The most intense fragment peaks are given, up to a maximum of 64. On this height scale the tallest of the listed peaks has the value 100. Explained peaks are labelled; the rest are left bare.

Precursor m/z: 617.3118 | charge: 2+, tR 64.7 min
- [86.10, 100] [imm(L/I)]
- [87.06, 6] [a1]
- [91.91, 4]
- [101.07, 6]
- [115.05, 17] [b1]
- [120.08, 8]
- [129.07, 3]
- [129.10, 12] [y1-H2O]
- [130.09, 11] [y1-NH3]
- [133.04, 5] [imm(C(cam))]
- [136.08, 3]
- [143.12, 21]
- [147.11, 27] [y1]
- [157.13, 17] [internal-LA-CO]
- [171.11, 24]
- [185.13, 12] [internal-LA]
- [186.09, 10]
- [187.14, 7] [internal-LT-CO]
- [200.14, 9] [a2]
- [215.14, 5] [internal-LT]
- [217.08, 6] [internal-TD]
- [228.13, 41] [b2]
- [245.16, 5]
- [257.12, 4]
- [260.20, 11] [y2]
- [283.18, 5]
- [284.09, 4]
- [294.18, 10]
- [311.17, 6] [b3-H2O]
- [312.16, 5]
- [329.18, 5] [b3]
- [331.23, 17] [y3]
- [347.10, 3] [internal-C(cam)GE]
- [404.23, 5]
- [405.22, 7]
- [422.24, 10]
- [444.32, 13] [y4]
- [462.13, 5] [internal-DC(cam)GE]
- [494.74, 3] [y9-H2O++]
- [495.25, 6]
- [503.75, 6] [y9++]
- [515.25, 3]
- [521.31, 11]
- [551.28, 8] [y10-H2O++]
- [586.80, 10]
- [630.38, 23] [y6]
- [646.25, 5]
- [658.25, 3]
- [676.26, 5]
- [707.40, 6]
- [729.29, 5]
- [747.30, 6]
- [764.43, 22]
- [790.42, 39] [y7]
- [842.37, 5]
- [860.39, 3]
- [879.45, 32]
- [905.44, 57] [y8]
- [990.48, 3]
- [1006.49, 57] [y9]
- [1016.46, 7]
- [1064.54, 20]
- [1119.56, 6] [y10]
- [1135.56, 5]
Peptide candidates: {"(carb)-ALTDC(cam)GELALK": "high, 99%"}
Modified residues: carbamylation on the N-terminus and carbamidomethylation on C5; Monoisotopic mass: 1232.6071 Da; Explained intensity: 65%; Backbone bonds with an ion: 9 of 10; Protein match: Zinc finger protein Rlf (RLF, Q13129); Location: 1867-1877; Protein's organism: Homo sapiens

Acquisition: The origin of the sample is Homo sapiens. Conditions of this sample: strain: U2OS; treatment: untreated; time: 0 h; extract: His10-SUMO-2 conjugate purification (denaturing). Proteolysis was carried out with trypsin. Fragmentation technique: HCD.